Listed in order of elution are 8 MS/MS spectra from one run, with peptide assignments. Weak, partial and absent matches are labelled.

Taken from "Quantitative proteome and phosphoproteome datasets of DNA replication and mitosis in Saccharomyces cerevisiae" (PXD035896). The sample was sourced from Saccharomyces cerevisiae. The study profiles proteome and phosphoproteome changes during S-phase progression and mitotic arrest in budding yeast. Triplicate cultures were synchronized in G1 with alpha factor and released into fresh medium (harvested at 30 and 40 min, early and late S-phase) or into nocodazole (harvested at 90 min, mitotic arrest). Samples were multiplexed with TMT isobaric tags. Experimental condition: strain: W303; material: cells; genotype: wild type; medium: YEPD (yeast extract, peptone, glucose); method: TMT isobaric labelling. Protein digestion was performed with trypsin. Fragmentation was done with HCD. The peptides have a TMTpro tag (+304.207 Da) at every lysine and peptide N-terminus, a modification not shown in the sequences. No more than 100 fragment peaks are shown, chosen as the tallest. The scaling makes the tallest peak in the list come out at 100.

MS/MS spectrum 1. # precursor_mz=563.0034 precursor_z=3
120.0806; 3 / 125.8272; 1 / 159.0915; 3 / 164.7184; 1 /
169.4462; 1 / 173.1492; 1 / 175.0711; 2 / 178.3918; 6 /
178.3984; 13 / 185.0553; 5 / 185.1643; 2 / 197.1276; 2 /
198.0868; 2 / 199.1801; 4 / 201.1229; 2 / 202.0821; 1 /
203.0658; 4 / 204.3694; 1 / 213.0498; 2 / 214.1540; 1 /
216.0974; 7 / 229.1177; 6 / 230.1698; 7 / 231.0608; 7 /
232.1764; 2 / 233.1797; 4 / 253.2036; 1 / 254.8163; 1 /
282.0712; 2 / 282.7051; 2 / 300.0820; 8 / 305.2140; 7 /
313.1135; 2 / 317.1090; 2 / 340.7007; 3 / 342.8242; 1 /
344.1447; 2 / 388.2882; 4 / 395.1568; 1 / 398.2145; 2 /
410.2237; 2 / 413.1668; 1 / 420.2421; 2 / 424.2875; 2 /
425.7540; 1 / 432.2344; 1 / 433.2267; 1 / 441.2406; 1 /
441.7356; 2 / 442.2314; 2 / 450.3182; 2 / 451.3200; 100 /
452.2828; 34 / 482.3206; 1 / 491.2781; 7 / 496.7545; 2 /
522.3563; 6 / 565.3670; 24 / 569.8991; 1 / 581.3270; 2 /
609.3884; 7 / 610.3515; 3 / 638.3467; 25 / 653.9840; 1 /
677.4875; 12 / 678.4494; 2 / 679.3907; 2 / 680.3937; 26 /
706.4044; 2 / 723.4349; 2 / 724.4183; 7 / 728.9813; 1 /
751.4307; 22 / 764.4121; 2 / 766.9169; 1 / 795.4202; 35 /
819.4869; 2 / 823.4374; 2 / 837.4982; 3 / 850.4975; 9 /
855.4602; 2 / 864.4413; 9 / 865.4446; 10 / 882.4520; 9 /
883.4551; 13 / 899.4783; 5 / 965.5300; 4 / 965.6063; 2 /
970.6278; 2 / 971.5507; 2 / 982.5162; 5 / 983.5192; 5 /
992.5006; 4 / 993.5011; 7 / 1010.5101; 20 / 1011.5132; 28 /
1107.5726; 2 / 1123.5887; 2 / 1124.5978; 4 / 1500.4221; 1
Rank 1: FLDDSQLIK
How sure: 0.98
Modifications: only the fixed ones; Precursor mass error: +2.0 ppm; Bonds covered: 8 of 8
Identified fragments:
- y1, 451.3200
- y2 2+, 282.7051
- y3, 677.4875
- b1, 452.2828
- b2, 565.3670
- b3, 680.3937
- b4, 795.4202
- b5, 882.4520
- b6, 1010.5101
- b7, 1123.5887
- b5-H2O, 864.4413
- b6-H2O, 992.5006
- a1, 424.2875
- a6, 982.5162
- int. DS-CO, 175.0711
- int. DS-H2O, 185.0553
- int. SQ-H2O, 198.0868
- int. LD-CO, 201.1229
- int. DS, 203.0658
- int. SQ, 216.0974
- int. LD, 229.1177
- int. DD, 231.0608
- int. LDD, 344.1447
- immonium F, 120.0806
- intact tag, 305.2140
- b5-H2O isotope, 865.4446
- a6 isotope, 983.5192

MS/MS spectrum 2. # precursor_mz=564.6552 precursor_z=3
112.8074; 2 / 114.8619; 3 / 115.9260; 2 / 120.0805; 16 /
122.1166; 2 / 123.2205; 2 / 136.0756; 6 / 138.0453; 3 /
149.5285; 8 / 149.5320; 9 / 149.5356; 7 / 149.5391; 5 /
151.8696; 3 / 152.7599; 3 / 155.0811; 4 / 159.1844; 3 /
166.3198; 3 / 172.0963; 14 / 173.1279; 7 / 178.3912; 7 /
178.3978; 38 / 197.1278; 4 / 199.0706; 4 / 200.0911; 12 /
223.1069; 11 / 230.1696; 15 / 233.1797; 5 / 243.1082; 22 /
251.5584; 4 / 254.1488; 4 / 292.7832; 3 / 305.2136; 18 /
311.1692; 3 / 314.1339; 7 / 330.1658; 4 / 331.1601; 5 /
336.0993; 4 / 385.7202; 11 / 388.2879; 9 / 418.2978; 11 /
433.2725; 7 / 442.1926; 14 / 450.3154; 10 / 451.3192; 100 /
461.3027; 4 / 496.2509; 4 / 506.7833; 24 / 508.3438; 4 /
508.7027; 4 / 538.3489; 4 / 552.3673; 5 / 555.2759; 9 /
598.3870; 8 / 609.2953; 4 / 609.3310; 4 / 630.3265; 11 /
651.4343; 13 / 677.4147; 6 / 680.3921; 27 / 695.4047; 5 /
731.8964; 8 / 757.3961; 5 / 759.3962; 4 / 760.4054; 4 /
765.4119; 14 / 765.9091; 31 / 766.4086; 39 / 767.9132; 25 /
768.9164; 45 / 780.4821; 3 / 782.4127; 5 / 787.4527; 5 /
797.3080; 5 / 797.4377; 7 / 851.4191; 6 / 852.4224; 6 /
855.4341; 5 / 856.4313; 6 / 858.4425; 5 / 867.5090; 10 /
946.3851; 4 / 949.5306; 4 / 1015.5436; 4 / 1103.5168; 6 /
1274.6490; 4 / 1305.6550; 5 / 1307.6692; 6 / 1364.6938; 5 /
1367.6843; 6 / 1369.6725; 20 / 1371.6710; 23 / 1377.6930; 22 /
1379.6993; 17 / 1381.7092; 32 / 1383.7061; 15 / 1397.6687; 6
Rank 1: none found

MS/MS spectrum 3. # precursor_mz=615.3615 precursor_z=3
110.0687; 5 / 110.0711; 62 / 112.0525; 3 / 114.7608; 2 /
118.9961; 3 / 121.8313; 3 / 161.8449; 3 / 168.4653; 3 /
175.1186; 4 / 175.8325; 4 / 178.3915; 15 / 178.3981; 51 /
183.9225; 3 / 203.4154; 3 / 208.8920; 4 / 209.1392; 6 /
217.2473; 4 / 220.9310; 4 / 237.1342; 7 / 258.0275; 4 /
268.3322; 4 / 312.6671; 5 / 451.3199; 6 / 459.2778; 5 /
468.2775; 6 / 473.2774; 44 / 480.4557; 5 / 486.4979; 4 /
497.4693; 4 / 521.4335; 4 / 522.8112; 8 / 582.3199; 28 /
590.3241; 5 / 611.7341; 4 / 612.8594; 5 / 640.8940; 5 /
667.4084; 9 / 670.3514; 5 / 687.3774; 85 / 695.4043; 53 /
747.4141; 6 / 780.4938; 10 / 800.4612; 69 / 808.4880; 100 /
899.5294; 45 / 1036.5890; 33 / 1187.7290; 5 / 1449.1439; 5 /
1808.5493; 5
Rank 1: YNLLHVLPTLNSR
How sure: 0.99
Modifications: only the fixed ones; Precursor mass error: -0.8 ppm; Bonds covered: 9 of 12
Identified fragments:
- y1, 175.1186
- y5, 590.3241
- y6, 687.3774
- y7, 800.4612
- y8, 899.5294
- y9, 1036.5890
- b1, 468.2775
- b2, 582.3199
- b3, 695.4043
- b4, 808.4880
- b5 2+, 473.2774
- b6 2+, 522.8112
- y6-NH3, 670.3514
- a3, 667.4084
- a4, 780.4938
- int. HV-CO, 209.1392
- int. HV, 237.1342
- immonium H, 110.0711

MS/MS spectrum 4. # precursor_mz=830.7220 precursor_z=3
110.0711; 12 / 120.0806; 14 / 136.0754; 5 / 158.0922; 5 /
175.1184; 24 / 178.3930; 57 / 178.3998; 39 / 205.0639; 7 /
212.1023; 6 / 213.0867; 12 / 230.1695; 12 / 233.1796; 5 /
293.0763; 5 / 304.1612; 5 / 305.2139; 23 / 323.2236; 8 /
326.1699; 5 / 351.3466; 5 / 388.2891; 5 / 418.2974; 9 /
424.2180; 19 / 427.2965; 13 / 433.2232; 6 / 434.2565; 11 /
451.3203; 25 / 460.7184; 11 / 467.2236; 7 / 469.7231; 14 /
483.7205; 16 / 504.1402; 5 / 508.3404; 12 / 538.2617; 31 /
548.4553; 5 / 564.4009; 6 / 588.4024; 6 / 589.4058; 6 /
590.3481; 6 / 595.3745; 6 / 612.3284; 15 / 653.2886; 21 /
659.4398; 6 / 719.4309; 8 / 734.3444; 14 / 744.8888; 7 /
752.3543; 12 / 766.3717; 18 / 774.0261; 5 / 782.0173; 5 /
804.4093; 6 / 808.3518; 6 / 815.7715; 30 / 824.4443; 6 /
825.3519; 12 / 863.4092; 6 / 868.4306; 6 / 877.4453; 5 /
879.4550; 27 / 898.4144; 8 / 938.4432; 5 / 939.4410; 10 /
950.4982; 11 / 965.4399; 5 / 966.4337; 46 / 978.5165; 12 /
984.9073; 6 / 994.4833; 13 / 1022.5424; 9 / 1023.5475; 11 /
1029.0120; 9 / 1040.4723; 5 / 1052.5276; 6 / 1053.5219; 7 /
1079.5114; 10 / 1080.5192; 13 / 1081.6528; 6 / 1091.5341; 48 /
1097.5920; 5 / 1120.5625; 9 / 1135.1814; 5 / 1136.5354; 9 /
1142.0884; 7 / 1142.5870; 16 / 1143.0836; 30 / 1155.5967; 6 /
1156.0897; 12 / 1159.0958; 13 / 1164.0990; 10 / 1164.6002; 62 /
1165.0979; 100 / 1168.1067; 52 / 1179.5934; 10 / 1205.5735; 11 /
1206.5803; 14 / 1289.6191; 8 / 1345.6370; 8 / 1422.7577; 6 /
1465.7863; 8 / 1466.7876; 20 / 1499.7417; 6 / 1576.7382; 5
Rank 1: not identified

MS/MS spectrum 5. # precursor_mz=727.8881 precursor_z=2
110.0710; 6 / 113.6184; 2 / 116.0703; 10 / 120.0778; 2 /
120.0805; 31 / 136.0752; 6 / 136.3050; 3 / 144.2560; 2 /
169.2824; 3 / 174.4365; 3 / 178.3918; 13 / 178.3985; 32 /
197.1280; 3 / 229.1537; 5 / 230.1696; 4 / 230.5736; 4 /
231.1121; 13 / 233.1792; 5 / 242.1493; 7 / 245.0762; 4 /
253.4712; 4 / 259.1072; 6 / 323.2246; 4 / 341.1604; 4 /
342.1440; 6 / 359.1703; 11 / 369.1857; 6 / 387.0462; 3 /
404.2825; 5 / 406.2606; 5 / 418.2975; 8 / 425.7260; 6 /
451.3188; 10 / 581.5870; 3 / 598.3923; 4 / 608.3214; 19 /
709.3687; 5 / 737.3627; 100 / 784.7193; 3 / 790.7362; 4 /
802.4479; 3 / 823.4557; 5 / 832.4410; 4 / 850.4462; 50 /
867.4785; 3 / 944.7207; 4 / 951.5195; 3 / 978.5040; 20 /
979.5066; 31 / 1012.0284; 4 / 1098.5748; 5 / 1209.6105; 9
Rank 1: TSDELQFTLP
How sure: 0.95
Modifications: only the fixed ones; Precursor mass error: -0.6 ppm; Bonds covered: 7 of 9
Identified fragments:
- y1, 116.0703
- y2, 229.1537
- b1, 406.2606
- b3, 608.3214
- b4, 737.3627
- b5, 850.4462
- b6, 978.5040
- b5-H2O, 832.4410
- a4, 709.3687
- int. LQ, 242.1493
- int. DE, 245.0762
- immonium F, 120.0805

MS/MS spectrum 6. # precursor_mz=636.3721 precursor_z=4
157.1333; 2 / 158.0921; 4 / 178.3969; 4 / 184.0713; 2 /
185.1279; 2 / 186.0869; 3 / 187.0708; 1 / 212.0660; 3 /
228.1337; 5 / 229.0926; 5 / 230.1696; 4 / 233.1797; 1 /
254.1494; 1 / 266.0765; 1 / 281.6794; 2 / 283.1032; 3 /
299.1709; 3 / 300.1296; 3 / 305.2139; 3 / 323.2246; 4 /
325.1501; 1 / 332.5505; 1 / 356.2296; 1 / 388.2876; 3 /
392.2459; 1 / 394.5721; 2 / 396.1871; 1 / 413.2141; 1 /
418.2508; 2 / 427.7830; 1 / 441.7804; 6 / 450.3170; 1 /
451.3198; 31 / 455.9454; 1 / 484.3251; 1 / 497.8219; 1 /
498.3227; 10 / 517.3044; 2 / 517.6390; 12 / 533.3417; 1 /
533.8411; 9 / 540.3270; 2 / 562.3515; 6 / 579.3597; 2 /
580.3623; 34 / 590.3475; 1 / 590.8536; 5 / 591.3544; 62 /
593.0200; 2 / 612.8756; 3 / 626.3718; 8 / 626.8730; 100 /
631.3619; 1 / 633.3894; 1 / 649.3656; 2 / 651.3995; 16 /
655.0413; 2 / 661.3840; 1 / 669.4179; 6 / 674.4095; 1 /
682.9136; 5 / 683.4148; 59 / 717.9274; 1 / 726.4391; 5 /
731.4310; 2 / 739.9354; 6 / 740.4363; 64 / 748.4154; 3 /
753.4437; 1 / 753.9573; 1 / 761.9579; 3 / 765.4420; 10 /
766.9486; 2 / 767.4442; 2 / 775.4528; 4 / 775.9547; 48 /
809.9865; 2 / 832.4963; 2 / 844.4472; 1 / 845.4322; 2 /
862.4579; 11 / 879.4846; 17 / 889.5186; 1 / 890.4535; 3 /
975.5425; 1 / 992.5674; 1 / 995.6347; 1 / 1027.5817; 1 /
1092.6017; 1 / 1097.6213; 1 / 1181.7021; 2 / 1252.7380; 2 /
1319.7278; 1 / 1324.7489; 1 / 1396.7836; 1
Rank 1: unassigned

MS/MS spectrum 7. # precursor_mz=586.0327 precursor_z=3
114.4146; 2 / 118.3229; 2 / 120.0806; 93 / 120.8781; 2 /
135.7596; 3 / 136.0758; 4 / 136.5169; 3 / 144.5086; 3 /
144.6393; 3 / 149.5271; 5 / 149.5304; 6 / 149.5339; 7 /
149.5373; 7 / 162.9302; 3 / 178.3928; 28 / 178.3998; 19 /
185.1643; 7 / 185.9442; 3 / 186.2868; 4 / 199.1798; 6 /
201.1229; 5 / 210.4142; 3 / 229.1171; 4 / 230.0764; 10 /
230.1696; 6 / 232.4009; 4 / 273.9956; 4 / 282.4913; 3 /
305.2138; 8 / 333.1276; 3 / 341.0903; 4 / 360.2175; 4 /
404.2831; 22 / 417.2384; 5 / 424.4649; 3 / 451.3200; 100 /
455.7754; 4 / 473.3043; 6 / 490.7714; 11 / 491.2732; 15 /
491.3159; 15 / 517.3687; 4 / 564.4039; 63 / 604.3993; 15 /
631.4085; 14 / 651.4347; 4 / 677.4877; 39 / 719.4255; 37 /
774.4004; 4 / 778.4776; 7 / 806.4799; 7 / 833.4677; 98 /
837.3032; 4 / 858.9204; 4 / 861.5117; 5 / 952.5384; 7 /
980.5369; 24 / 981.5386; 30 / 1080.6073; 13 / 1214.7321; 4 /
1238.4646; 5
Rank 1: VSLDNFVLLK
How sure: 0.99
Modifications: only the fixed ones; Precursor mass error: -1.6 ppm; Bonds covered: 9 of 9
Identified fragments:
- y1, 451.3200
- y2, 564.4039
- y3, 677.4877
- b1, 404.2831
- b2, 491.3159
- b3, 604.3993
- b4, 719.4255
- b5, 833.4677
- b6, 980.5369
- b2-H2O, 473.3043
- a6, 952.5384
- int. SL, 201.1229
- int. LD, 229.1171
- int. DN, 230.0764
- immonium F, 120.0806
- intact tag, 305.2138

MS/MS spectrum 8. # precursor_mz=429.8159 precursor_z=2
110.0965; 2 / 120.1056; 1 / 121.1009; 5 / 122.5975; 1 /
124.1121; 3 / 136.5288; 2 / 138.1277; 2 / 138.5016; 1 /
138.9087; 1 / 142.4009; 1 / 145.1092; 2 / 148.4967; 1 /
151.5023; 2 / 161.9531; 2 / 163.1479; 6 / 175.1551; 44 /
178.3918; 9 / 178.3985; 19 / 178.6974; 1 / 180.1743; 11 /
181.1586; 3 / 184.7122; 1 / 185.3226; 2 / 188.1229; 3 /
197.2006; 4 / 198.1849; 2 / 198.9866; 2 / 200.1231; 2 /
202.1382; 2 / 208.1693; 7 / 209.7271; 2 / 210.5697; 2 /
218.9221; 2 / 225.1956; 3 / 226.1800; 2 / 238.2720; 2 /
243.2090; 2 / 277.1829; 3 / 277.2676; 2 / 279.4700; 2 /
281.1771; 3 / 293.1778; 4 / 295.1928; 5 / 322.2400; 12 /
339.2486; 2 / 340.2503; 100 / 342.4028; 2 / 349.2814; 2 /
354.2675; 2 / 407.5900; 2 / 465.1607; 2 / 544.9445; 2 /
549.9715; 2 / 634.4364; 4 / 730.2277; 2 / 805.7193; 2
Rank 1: no reliable match